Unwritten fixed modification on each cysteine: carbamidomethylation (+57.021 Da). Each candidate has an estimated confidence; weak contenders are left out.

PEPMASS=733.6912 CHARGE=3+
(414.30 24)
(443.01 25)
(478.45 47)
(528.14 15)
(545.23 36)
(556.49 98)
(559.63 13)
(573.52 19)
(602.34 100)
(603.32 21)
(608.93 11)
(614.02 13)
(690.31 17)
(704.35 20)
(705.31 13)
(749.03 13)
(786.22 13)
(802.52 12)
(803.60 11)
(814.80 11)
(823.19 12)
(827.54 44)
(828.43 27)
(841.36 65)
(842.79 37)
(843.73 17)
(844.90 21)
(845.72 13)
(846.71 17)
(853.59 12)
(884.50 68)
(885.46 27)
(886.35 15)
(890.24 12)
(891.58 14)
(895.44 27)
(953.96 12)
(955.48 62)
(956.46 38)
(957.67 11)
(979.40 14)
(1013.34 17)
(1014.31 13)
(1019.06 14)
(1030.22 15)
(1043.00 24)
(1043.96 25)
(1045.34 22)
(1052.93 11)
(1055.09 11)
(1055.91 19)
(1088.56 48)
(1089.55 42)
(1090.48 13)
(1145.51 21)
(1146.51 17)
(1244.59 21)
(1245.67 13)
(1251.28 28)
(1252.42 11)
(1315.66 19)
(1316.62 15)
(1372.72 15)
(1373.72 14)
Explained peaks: {"545.23": "y5", "602.34": "y6 +G", "827.54": "y8 +PK", "884.50": "y9 +G", "955.48": "y10 +A", "478.45": "y10 2+", "556.49": "y12 2+ +GV", "1043.00": "y22 2+", "1088.56": "b12", "1145.51": "b13 +G", "573.52": "b13 2+", "1244.59": "b14 +V", "1315.66": "b15 +A", "1372.72": "b16 +G", "1013.34": "b23 2+", "704.35": "a8", "414.30": "y8 2+ or b9-H2O 2+", "614.02": "y13 2+ or b14-H2O 2+", "603.32": "y6 isotope", "885.46": "y9 isotope", "956.46": "y10 isotope", "1089.55": "b12 isotope", "1146.51": "b13 isotope", "1245.67": "b14 isotope", "1316.62": "b15 isotope", "1373.72": "b16 isotope"}
Best match: GGP[+15.9949]GSRGFP[+15.9949]GADGVAGPKGPSGER 0.65

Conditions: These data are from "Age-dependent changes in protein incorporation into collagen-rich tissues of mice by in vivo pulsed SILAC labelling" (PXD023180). Sample: Mus musculus. The sample: treatment: pulsed SILAC heavy lysine diet. Digest: trypsin. Precursor fragmentation: CID. Fragment masses are of low resolution, good to about 0.5 m/z.